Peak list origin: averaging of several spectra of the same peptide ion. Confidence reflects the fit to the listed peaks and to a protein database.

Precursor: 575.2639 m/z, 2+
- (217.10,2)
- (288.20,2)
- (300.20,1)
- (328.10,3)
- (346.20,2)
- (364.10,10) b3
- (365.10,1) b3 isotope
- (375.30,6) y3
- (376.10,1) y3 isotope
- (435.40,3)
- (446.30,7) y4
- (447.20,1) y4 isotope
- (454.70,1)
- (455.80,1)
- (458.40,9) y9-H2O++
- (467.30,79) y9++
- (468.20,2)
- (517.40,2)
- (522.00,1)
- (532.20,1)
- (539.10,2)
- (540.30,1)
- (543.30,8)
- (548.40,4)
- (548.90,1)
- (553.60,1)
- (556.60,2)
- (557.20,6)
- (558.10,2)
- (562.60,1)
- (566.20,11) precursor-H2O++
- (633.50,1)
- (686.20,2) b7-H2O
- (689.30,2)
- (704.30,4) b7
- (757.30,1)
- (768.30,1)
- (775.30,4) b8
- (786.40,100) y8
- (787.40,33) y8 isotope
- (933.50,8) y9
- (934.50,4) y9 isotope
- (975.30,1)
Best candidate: SEM[Oxidation]PDGAASLR
Confidence: high, 99%
Molecular formula: C45H76N14O19S
Monoisotopic mass: 1148.5132 Da
Backbone bonds with an ion: 4 of 10
Protein's organism: Escherichia coli
Residues whose order the peaks leave open: S1-E2, P4-A7, S9-R11

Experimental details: The origin of the sample is Escherichia coli. Fragmentation: CID. Fragment tolerance: 0.5 m/z.